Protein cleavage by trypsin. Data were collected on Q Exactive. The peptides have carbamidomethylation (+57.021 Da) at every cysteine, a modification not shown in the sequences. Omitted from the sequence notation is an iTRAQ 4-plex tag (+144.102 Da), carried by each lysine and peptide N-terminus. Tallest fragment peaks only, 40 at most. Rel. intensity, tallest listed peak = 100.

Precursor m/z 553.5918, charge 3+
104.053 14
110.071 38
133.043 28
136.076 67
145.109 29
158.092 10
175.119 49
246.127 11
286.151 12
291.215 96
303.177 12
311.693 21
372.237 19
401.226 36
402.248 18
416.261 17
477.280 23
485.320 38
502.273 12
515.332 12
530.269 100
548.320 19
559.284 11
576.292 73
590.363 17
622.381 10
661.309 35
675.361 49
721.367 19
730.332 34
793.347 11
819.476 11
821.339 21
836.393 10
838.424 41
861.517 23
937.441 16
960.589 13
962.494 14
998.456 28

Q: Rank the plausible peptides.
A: AGQEMCYVCLQR
Confidence: very strong

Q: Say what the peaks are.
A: 175.119 y1 +R, 303.177 y2 +Q, 416.261 y3 +L, 576.292 y4 +C, 675.361 y5 +V, 838.424 y6 +Y, 998.456 y7 +C, 401.226 b3 +AGQ, 530.269 b4 +E, 661.309 b5 +M, 821.339 b6 +C, 158.092 y1-NH3, 286.151 y2-NH3, 502.273 a4, 793.347 a6, 104.053 immonium M, 133.043 immonium C(cam), 136.076 immonium Y, 145.109 cleaved tag

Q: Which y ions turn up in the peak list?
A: y1, y2, y3, y4, y5, y6 and y7.

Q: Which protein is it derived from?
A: Coiled-coil domain-containing protein 81 (Ccdc81, Q9D5W4), residues 322 to 333.

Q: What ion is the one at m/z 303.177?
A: Identity of m/z 303.177: y2 - the last 2 residues (QR), charge 1+.

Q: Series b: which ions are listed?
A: b3, b4, b5 and b6.